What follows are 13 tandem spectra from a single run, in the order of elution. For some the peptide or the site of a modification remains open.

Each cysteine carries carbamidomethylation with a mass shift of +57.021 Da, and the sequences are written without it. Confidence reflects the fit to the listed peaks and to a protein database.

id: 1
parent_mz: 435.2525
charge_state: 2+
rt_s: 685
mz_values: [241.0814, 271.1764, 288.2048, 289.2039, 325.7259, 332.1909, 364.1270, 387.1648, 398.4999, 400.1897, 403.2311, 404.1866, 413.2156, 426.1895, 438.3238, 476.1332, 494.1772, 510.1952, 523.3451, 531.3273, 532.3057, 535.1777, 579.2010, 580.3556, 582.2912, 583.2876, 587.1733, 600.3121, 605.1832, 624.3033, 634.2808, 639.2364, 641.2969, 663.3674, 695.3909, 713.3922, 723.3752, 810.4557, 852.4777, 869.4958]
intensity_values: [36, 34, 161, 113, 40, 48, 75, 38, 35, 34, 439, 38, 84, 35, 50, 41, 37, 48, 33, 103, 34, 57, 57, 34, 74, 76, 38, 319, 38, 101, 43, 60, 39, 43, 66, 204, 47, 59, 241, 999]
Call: RLPVGGDR (0.99)
Chemical formula: C36H64N14O11 | Explained intensity: 45% | Bonds covered: 6 of 7 | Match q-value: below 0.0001 | Observed mass: 868.490 Da
Identified fragments: 387.1648 (y_4-NH3+), 404.1866 (y_4+), 523.3451 (b_5+), 580.3556 (b_6+), 582.2912 (y_6-H2O+), 583.2876 (y_6-NH3+), 600.3121 (y_6+), 695.3909 (b_7+), 713.3922 (y_7+), 869.4958 (parent+)
Probable second peptide in the scan: NHEEEMKDLR/3 at m/z 434.20, with 288.2048 (y_2+), 403.2311 (y_3+), 510.1952 (b_4+), 531.3273 (y_4+), 639.2364 (b_5+)

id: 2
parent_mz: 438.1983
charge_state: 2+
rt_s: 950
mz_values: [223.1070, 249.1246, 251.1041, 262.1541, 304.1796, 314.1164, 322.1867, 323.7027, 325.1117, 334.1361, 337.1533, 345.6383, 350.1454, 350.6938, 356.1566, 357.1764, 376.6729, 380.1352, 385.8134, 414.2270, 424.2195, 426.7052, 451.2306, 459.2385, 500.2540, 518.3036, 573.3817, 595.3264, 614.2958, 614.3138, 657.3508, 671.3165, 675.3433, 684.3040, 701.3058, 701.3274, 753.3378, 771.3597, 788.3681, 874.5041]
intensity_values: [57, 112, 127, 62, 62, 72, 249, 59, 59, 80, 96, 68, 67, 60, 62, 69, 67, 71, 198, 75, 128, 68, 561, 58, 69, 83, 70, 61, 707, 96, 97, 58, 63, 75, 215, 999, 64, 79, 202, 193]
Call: SSSYEFR (0.99)
Chemical formula: C38H54N10O14 | Explained intensity: 53% | Bonds covered: 5 of 6 | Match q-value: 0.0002 | Observed mass: 874.382 Da
Identified fragments: 223.1070 (int(SY-CO)), 251.1041 (int(SY)), 304.1796 (y_2-H2O+), 322.1867 (y_2+), 451.2306 (y_3+), 614.2958 (y_4+), 684.3040 (y_5-NH3+), 701.3274 (y_5+), 788.3681 (y_6+)

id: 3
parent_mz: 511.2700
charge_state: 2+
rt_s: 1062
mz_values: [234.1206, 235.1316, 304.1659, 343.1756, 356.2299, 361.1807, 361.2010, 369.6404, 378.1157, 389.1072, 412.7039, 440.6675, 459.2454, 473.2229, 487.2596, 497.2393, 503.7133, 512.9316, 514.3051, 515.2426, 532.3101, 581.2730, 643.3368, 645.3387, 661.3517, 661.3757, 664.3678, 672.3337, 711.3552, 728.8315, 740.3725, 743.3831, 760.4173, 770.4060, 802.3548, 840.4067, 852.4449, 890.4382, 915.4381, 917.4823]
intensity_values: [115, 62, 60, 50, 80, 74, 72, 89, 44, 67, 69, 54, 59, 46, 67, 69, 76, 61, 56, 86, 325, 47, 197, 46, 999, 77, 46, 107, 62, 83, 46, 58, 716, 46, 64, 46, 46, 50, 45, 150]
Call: NFVEGTQVK (0.90)
Chemical formula: C45H72N12O15 | Explained intensity: 58% | Bonds covered: 3 of 8 | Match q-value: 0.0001 | Observed mass: 1020.525 Da
Identified fragments: 234.1206 (a_2+), 343.1756 (b_3-H2O+), 356.2299 (y_3-H2O+), 361.1807 (b_3+), 514.3051 (y_5-H2O+), 532.3101 (y_5+), 643.3368 (y_6-H2O+), 661.3517 (y_6+), 743.3831 (y_7-NH3+), 760.4173 (y_7+)

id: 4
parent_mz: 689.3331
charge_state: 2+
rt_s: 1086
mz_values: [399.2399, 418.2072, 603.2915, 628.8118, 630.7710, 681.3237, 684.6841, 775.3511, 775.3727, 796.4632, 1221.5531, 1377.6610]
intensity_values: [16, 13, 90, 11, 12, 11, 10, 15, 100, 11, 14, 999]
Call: RYPADPMTAEAR (0.60)
Observed mass: 1376.652 Da
Identified fragments: 603.2915 (b_5+), 775.3727 (y_7+), 1221.5531 (y_11+), 1377.6610 (parent+)

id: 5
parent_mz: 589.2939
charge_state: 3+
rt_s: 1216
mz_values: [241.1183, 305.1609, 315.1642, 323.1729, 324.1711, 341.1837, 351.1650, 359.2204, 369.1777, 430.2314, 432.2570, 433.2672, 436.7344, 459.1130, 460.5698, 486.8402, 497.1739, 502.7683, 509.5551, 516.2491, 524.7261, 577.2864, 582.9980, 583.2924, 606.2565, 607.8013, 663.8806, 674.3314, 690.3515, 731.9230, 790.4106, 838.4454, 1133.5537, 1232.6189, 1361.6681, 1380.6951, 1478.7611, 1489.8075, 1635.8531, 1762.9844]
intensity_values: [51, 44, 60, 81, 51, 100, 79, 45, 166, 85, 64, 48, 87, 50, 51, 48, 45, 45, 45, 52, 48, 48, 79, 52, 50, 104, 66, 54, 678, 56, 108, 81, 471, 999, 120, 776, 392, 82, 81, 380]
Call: EGTVFVSVRDEDKER (0.90)
Chemical formula: C74H120N22O28 | Explained intensity: 52% | Bonds covered: 6 of 14 | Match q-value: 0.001 | Observed mass: 1764.860 Da
Identified fragments: 369.1777 (b_4-H2O+), 432.2570 (y_3+), 516.2491 (b_5-H2O+), 583.2924 (parent-H2O+++), 690.3515 (y_11++), 790.4106 (y_13++), 1133.5537 (y_9+), 1232.6189 (y_10+), 1361.6681 (y_11-H2O+), 1478.7611 (y_12+)

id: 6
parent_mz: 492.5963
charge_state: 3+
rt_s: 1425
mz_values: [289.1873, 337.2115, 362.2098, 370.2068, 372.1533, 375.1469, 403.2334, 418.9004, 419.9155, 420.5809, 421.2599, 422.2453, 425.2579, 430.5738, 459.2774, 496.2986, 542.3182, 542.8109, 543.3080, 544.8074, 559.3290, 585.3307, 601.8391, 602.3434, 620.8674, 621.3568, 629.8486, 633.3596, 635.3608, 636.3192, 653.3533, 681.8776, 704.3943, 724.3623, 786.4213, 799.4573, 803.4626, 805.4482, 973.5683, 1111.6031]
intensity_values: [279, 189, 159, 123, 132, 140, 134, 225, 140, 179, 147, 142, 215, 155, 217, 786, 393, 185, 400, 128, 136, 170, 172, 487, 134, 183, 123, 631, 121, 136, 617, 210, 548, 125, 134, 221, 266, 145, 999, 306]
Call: DASTQGLVAHLHAR (0.99)
Chemical formula: C62H102N22O20 | Explained intensity: 36% | Bonds covered: 8 of 13 | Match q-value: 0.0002 | Observed mass: 1474.767 Da
Identified fragments: 375.1469 (b_4+), 430.5738 (y_12+++), 496.2986 (y_4+), 601.8391 (y_11++), 633.3596 (y_5+), 704.3943 (y_6+), 803.4626 (y_7+), 973.5683 (y_9+)

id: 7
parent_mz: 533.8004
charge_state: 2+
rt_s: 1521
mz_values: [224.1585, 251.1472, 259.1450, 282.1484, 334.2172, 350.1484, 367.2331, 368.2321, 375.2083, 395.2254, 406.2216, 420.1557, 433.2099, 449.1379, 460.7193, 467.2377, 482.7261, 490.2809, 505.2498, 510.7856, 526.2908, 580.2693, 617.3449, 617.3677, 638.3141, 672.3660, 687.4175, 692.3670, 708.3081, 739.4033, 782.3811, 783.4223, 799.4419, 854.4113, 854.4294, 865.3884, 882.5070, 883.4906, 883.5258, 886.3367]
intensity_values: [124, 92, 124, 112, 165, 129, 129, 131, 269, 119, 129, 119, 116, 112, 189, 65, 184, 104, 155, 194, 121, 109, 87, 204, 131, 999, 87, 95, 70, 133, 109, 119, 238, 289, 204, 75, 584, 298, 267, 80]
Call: SPPLPETGIR (0.90)
Chemical formula: C47H79N13O15 | Explained intensity: 29% | Bonds covered: 4 of 9 | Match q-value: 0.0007 | Observed mass: 1065.586 Da
Identified fragments: 282.1484 (b_3+), 367.2331 (a_4+), 395.2254 (b_4+), 490.2809 (y_9++), 672.3660 (y_6+), 882.5070 (y_8+)

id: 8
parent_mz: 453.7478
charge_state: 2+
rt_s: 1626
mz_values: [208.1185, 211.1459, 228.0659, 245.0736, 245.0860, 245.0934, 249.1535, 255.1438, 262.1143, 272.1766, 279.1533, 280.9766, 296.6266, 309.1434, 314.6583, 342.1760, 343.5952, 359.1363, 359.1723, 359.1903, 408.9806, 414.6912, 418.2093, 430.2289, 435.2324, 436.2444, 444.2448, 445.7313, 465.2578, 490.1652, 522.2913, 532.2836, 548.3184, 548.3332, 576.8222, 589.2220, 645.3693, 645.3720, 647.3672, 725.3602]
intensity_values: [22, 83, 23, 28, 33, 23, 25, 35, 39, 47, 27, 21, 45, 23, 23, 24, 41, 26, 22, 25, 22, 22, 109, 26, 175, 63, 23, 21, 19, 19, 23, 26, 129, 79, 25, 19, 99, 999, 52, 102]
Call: FNPIYPR (0.98)
Chemical formula: C44H63N11O10 | Explained intensity: 62% | Bonds covered: 4 of 6 | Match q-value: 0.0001 | Observed mass: 905.481 Da
Identified fragments: 211.1459 (int(PI)), 245.0934 (b_2-NH3+), 255.1438 (y_2-NH3+), 262.1143 (b_2+), 272.1766 (y_2+), 359.1723 (b_3+), 418.2093 (y_3-NH3+), 435.2324 (y_3+), 548.3184 (y_4+), 645.3720 (y_5+)

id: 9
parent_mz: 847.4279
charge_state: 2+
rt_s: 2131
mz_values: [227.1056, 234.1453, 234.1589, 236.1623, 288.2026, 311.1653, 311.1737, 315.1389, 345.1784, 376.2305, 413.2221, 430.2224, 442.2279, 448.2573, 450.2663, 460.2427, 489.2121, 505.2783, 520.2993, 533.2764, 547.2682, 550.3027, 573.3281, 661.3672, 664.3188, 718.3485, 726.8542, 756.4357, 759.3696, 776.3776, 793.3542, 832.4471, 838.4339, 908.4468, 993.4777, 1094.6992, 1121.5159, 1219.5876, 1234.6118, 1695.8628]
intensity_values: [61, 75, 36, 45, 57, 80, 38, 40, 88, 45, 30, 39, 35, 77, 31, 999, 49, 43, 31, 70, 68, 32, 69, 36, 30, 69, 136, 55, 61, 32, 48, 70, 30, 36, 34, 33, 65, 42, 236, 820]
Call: AGISFGKDDMVIPESK (0.90)
Chemical formula: C74H120N18O25S | Explained intensity: 52% | Bonds covered: 6 of 15 | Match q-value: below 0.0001 | Observed mass: 1692.841 Da
Identified fragments: 234.1453 (y_2+), 311.1737 (b_4-H2O+), 345.1784 (y_3-H2O+), 442.2279 (y_4-H2O+), 460.2427 (y_4+), 505.2783 (a_6+), 533.2764 (b_6+), 573.3281 (y_5+), 661.3672 (b_7+), 718.3485 (y_13-NH3++), 726.8542 (y_13++), 759.3696 (b_8-NH3+), 838.4339 (parent-H2O++), 1121.5159 (b_11+), 1234.6118 (b_12+)

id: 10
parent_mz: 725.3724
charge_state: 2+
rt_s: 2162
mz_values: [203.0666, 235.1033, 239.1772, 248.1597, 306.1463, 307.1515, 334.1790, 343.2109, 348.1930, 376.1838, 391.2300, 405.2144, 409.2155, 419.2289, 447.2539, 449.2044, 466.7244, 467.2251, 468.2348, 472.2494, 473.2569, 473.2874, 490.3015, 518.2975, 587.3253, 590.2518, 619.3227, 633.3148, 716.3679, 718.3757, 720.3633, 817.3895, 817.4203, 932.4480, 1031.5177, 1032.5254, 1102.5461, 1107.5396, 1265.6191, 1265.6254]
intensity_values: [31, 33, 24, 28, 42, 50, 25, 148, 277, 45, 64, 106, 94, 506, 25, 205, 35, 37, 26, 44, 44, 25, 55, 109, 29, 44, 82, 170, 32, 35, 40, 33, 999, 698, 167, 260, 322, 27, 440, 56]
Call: AIYAVDPTFEPAR (0.99)
Chemical formula: C67H100N16O20 | Explained intensity: 82% | Bonds covered: 9 of 12 | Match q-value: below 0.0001 | Observed mass: 1448.730 Da
Identified fragments: 334.1790 (int(YAV)), 343.2109 (y_3+), 348.1930 (b_3+), 409.2155 (y_7++), 419.2289 (b_4+), 449.2044 (int(YAVD)), 466.7244 (y_8++), 467.2251 (y_8++ iso1), 472.2494 (y_4+), 490.3015 (a_5+), 518.2975 (b_5+), 619.3227 (y_5+), 633.3148 (b_6+), 716.3679 (parent-H2O++), 720.3633 (y_6+), 817.4203 (y_7+), 932.4480 (y_8+), 1031.5177 (y_9+), 1102.5461 (y_10+), 1107.5396 (b_10+), 1265.6191 (y_11+)

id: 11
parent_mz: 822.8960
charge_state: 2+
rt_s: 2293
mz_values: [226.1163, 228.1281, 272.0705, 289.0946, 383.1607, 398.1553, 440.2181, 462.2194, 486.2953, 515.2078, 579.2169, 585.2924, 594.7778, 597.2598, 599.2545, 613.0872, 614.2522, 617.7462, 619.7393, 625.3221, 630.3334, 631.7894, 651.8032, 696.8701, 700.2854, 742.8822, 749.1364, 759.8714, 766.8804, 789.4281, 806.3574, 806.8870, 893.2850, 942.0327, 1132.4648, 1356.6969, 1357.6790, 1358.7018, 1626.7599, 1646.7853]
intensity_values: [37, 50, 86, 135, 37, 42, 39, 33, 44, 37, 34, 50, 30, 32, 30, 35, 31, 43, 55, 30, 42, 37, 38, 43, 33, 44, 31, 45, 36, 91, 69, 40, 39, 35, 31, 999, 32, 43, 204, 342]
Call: CQPQVDGACLDILR (0.90)
Chemical formula: C67H113N21O23S2 | Explained intensity: 45% | Bonds covered: 4 of 13 | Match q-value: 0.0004 | Observed mass: 1643.777 Da
Identified fragments: 272.0705 (b_2-NH3+), 289.0946 (b_2+), 440.2181 (int(PQVD)), 630.3334 (y_11++), 742.8822 (y_13++), 789.4281 (y_6+), 1356.6969 (y_12+)

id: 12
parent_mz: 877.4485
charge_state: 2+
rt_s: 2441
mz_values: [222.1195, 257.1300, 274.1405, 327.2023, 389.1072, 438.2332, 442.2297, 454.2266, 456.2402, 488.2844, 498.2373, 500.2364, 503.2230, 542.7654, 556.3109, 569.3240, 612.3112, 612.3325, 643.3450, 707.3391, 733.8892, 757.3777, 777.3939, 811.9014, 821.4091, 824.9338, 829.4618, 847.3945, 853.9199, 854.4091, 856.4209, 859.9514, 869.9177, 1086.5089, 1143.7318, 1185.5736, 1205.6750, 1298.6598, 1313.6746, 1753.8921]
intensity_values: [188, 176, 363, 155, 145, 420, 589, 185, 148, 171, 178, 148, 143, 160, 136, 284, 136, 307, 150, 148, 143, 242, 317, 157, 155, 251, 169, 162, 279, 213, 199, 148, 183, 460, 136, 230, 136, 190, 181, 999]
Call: LSGPTIVTMGHAFPAPAS (0.90)
Chemical formula: C79H124N20O23S | Explained intensity: 51% | Bonds covered: 8 of 17 | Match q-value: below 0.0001 | Observed mass: 1752.882 Da
Identified fragments: 274.1405 (y_3+), 438.2332 (b_5-H2O+), 442.2297 (y_5+), 456.2402 (b_5+), 569.3240 (b_6+), 643.3450 (int(PTIVTM)), 777.3939 (y_16++), 811.9014 (y_17-H2O++), 824.9338 (b_17++), 854.4091 (y_9+), 1086.5089 (y_11+), 1185.5736 (y_12+), 1298.6598 (y_13+), 1753.8921 (parent+)

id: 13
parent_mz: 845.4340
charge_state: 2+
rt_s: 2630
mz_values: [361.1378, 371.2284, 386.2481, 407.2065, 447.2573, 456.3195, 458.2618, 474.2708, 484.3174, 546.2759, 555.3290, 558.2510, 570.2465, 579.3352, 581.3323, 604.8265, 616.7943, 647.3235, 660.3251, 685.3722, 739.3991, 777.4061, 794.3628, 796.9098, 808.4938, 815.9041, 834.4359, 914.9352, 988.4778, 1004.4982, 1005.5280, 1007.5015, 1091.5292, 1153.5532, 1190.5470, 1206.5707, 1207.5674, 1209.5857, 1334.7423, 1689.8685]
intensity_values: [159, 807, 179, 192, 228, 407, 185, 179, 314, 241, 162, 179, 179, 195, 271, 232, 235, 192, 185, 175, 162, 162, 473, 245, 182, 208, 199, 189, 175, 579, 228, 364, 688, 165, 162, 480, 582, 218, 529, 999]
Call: VGTLIDSPLNCLMTR (0.90)
Chemical formula: C71H124N20O23S2 | Explained intensity: 54% | Bonds covered: 6 of 14 | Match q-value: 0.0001 | Observed mass: 1688.853 Da
Identified fragments: 371.2284 (b_4+), 407.2065 (y_3+), 456.3195 (a_5+), 484.3174 (b_5+), 546.2759 (y_9++), 581.3323 (b_6-H2O+), 660.3251 (y_11++), 794.3628 (y_6+), 1004.4982 (y_8+), 1091.5292 (y_9+), 1153.5532 (b_11-NH3+), 1206.5707 (y_10+), 1207.5674 (y_10+ iso1), 1689.8685 (parent+)

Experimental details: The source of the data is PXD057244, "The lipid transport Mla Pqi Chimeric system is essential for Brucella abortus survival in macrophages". The biological material was derived from Brucella abortus. The sample: material: cell lysate; extract: Strep-tag affinity pull-down of MpcA (MagStrep XT beads). Protein digestion was performed with trypsin. Spectra were acquired on timsTOF Pro.